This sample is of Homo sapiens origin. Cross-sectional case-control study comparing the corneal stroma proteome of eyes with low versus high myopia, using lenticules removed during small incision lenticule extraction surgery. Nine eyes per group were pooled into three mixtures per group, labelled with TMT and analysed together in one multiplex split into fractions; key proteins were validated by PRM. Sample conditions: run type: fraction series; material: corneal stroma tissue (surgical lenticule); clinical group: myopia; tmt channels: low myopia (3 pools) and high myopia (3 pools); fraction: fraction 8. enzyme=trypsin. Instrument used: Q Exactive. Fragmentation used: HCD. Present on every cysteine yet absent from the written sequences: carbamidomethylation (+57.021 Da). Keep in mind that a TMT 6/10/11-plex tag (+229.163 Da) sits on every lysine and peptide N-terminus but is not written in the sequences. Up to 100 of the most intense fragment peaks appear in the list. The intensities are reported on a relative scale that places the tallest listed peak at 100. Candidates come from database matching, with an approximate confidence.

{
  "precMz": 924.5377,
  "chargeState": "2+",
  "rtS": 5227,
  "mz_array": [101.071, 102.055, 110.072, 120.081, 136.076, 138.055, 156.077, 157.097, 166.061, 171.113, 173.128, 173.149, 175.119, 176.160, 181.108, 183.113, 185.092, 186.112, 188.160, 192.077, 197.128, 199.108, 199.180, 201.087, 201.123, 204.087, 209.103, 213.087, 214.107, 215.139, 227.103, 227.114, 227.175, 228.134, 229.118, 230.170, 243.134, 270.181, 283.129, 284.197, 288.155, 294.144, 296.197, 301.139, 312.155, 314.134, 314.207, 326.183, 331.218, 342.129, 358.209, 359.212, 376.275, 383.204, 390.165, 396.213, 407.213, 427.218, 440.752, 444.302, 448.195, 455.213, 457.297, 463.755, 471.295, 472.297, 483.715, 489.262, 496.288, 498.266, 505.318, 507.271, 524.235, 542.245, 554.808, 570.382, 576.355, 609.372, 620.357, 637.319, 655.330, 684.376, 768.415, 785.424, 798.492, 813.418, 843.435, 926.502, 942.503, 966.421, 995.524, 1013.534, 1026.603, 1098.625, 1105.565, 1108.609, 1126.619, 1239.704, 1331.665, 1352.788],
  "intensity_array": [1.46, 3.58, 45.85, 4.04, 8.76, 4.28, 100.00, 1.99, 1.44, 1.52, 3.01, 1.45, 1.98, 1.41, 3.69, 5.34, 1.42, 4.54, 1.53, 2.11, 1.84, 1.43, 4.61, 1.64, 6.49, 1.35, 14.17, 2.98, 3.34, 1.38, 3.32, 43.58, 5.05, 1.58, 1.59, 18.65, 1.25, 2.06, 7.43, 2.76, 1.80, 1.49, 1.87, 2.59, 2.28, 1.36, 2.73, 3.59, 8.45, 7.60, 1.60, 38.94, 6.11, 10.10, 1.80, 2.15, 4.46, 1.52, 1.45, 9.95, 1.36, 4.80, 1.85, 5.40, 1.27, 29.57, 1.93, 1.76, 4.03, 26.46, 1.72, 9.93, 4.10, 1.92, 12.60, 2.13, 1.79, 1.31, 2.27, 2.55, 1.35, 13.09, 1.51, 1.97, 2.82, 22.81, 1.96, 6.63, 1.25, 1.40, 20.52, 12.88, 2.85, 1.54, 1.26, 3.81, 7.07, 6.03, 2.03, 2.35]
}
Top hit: EIPDEISILLLGVAH - 0.99
Calculated mass: 1847.0607 Da; Share of listed intensity explained: 73%; Cleavages seen: 13 of 14; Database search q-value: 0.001; Source protein: Pigment epithelium-derived factor (SERPINF1, P36955); Protein positions: 198-212; Organism: Homo sapiens; Precursor neutral mass: 1847.061 Da
Matched peaks: y1 156.077 | y2 227.114 | y3 326.183 | y4 383.204 | y5 496.288 | y6 609.372 | b1 359.212 | b2 472.297 | b4 684.376 | b5 813.418 | b6 926.502 | b7 1013.534 | b8 1126.619 | b9 1239.704 | b10 1352.788 | y2-18 209.103 | b7-18 995.524 | b8-18 1108.609 | a1 331.218 | a2 444.302 | a5 785.424 | a8 1098.625 | internal GV 157.097 | internal LG 171.113 | internal IS-28 173.128 | internal IS-18 183.113 | internal PD-28 185.092 | internal IL-28 199.180 | internal IS 201.123 | internal PD 213.087 | internal EI-28 215.139 | internal IL 227.175 | internal GVA 228.134 | internal EI 243.134 | internal LGV 270.181 | internal LLG 284.197 | internal ISI-18 296.197 | internal ISI 314.207 | internal PDE 342.129 | internal IPDE 455.213 | internal PDEIS 542.245 | internal PDEISI 655.330 | Imm-E 102.055 | Imm-H 110.072 | whole tag 230.170